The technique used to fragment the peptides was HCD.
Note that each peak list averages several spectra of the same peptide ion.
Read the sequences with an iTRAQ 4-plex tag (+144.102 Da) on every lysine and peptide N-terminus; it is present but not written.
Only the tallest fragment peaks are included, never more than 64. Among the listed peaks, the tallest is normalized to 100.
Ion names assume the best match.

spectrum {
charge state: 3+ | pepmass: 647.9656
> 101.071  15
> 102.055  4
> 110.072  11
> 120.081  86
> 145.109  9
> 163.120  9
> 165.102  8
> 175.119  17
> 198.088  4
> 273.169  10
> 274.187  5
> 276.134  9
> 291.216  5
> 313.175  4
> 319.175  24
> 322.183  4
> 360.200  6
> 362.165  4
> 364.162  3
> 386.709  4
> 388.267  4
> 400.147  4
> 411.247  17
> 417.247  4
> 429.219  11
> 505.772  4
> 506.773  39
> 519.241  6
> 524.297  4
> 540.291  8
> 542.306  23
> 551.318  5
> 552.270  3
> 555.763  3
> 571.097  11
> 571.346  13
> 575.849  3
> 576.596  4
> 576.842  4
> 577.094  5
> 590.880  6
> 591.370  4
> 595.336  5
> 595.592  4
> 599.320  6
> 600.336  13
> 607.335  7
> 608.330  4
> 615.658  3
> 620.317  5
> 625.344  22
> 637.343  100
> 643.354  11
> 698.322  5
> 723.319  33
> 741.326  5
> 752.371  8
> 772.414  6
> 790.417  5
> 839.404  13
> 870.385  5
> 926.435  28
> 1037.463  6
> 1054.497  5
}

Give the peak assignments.
ion	m/z
y5	637.343
immonium F	120.081
b5-H2O	723.319
y8	926.435
y5^2	319.175
b4-H3PO4	542.306
y1	175.119
y3	411.247
immonium Q	101.071
y7	839.404
b3-H3PO4	429.219
immonium H	110.072
b5-H3PO4	643.354
b1	273.169
int(FQ)	276.134
tag ion	145.109
y6	752.371
y4	540.291
y9-NH3	1037.463
b2	360.200
y9-NH3^2	519.241
y9	1054.497
b6-H2O	870.385
b6-H3PO4	790.417
y5-NH3	620.317
b5	741.326
y2	274.187
immonium E	102.055
int(PEH)	364.162

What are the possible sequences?
* QSS[Phospho]LTFQSSDPEHVR 0.95
* QS[Phospho]SLTFQSSDPEHVR 0.05
These differ only in where the modification sits.

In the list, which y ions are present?
y1, y2, y3, y4, y5, y6, y7, y8 and y9.